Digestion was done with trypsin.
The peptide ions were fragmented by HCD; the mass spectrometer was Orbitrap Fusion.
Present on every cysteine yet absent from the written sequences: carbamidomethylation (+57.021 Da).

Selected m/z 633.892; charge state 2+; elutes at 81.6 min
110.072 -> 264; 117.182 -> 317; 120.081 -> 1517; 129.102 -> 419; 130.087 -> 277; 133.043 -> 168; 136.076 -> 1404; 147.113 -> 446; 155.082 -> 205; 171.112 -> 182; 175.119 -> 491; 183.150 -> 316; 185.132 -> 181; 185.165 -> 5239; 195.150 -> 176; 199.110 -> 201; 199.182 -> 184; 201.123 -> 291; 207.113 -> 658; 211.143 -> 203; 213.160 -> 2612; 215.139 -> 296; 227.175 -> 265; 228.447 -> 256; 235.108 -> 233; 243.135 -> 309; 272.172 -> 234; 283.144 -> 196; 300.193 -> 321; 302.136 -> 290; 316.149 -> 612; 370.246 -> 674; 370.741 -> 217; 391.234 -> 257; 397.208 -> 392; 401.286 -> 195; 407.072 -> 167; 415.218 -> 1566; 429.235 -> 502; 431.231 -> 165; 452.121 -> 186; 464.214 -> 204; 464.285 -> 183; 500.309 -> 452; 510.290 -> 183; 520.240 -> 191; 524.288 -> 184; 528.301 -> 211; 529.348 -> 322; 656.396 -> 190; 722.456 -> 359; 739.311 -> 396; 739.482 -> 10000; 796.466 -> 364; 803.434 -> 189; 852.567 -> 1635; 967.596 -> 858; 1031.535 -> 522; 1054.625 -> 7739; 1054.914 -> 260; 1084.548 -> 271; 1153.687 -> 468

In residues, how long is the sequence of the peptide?
A total of 11 residues.

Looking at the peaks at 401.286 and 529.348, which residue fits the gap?
It works out to 128.062, which fits glutamine (Q) (residue mass 128.059).

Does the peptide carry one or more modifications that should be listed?
Modifications to report: none.

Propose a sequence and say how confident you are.
LVSDIPIQLLR
Conf.: firm, 99%
Other contenders: nothing close

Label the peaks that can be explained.
175.12 -> y1 | 401.29 -> y3 | 529.35 -> y4 | 739.48 -> y6 | 370.25 -> y6 2+ | 852.57 -> y7 | 967.60 -> y8 | 1054.63 -> y9 | 1153.69 -> y10 | 213.16 -> b2 | 300.19 -> b3 | 415.22 -> b4 | 528.30 -> b5 | 722.46 -> y6-NH3 | 195.15 -> b2-H2O | 397.21 -> b4-H2O | 510.29 -> b5-H2O | 185.17 -> a2 | 500.31 -> a5 | 183.15 -> IP-CO internal | 199.18 -> LL-CO internal | 211.14 -> IP internal | 227.18 -> LL internal | 302.14 -> VSD internal | 316.15 -> SDI internal

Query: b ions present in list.
b2, b3, b4 and b5.

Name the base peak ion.
m/z 739.482 represents y6, namely the last 6 residues (PIQLLR), charge 1+.

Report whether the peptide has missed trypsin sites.
No.

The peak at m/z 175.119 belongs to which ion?
Ion y1 is the peak at m/z 175.119: the last residue (R), charge 1+.